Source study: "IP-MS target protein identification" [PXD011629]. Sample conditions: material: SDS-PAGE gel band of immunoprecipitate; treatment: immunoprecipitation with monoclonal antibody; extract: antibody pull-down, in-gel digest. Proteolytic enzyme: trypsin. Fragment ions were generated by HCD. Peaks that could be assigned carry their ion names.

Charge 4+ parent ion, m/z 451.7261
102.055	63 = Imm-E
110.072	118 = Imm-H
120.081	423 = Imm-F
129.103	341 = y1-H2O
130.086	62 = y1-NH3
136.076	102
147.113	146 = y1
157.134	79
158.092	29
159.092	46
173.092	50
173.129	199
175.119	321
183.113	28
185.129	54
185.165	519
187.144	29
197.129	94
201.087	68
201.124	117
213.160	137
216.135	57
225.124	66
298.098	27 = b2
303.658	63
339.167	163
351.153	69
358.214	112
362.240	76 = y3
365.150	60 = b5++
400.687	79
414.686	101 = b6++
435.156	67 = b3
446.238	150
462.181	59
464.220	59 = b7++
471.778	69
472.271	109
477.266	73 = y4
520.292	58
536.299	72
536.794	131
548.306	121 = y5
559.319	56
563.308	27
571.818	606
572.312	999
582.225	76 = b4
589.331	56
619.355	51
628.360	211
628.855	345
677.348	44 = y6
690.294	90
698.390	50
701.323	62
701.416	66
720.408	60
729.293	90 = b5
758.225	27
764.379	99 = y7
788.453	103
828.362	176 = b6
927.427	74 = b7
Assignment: C(cam)HHFFVVLSEADSKK
Certainty: 99%
Alternatives: none in contention
Chemical formula: C81H122N22O23S | Monoisotopic mass: 1802.8774 Da | Precursor mass error: -1.2 ppm | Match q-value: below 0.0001 | From protein: ATP-dependent clpX-like chaperone, mitochondrial (CLPX, O76031) | Observed mass: 1802.875 Da